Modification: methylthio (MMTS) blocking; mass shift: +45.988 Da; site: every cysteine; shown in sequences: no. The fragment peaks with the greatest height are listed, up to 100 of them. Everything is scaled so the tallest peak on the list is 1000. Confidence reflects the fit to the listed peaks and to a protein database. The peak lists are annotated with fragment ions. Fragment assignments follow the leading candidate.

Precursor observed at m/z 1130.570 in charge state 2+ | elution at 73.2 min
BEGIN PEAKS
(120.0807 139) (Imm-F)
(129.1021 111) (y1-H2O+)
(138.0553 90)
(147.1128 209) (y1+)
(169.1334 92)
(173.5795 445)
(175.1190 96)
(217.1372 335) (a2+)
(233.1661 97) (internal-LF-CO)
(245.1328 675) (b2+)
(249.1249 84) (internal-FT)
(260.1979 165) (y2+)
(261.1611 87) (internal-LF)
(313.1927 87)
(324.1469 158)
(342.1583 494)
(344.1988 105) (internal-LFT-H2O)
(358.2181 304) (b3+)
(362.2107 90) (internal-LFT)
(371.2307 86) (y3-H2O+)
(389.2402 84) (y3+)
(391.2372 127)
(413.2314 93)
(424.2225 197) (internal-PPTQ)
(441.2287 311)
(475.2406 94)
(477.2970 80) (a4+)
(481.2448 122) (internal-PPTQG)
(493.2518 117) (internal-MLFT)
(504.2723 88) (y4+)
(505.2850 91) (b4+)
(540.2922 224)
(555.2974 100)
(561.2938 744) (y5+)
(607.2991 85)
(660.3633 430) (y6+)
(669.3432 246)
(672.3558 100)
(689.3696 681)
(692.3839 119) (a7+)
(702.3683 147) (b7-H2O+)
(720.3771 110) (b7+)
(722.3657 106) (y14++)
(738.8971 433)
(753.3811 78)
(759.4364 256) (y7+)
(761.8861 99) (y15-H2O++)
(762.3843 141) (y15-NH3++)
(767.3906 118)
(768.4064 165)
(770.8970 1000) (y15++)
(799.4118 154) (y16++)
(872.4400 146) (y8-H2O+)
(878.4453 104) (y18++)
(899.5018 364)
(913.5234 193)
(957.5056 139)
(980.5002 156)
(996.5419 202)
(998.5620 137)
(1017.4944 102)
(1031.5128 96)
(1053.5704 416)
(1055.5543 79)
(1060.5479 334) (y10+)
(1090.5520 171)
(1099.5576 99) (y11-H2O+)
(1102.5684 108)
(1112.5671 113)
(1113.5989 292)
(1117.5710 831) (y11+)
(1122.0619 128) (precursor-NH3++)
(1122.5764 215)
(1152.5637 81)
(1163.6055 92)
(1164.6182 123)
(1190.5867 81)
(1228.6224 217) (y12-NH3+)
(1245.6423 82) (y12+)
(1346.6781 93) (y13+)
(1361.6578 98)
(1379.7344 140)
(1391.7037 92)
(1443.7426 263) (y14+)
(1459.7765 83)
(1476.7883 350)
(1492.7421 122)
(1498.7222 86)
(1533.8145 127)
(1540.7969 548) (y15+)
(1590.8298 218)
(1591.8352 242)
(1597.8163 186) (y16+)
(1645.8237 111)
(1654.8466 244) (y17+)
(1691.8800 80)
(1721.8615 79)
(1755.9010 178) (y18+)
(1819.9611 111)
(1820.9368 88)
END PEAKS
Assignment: IMLFTGGPPTQGP[Oxidation]GMVVGDELK - fair, 65% / IMLFTGGPPTQGPGM[Oxidation]VVGDELK - speculative, 5%
The site of the modification is ambiguous.

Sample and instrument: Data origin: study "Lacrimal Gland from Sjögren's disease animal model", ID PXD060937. organism=Mus musculus. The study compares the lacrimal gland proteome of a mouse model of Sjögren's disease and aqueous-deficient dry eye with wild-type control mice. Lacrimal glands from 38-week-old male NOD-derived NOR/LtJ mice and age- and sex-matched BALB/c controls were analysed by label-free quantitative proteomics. Sample details: material: lacrimal gland; strain: BALB/c; health: healthy control; time: 38 weeks of age; extract: urea lysate, S-Trap tryptic digest. Digested with trypsin. The instrument was Orbitrap Fusion ETD, and the fragmentation method was HCD.